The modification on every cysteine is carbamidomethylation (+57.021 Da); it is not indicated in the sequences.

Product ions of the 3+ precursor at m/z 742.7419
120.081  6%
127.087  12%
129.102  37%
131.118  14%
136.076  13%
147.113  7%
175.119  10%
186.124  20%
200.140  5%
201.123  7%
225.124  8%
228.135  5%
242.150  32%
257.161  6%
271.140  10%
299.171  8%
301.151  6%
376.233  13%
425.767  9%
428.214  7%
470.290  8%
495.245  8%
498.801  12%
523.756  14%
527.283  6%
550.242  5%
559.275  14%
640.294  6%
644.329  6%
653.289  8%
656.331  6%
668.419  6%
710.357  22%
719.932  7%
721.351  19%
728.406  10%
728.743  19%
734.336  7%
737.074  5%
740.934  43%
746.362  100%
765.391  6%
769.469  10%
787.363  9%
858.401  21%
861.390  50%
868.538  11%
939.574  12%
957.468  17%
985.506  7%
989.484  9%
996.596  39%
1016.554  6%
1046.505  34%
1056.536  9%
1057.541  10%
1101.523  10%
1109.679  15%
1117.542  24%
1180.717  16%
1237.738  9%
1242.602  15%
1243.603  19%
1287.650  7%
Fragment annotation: y1 +R = 175.119 | y4 +QCS = 550.242 | y6 +PV = 746.362 | y7 +D = 861.390 | y8 +K = 989.484 | y8++ = 495.245 | y9 +G = 1046.505 | y9++ = 523.756 | y10 +A = 1117.542 | y10++ = 559.275 | y12 +GL = 1287.650 | y12++ = 644.329 | b6 = 668.419 | b7 +T = 769.469 | b8 +V = 868.538 | b9 +A = 939.574 | b9++ = 470.290 | b10 +G = 996.596 | b10++ = 498.801 | b11 +L = 1109.679 | b12 +A = 1180.717 | b13 +G = 1237.738 | b15++ +KD = 740.934 | b7-H2O++ = 376.233 | b8-H2O++ = 425.767 | precursor-NH3+++ = 737.074 | internal-GK = 186.124 | internal-VQ-CO = 200.140 | internal-VT = 201.123 | internal-VQ = 228.135 | internal-AGI = 242.150 | internal-AGK = 257.161 | internal-GLAG = 299.171 | internal-GKD = 301.151
Sequence: [Carbamyl]-RAGIKVTVAGLAGKDPVQCSR, 0.98
Modified residues: carbamylation on the N-terminus; Formula: C93H164N32O29S; Calculated mass: 2225.2063 Da; Precursor error: -1.1 ppm; Source protein: Parkinson disease protein 7 (PARK7, Q99497); Position in protein: 28-48

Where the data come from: Species: Homo sapiens. The sample: clinical group: histologically normal; time: adult; material: CD4+ T cells; extract: SDS-PAGE gel protein fractionation; method: gel fractionation, LTQ Orbitrap Velos; fraction: 14. Proteolysis was carried out with trypsin. Fragmented by HCD.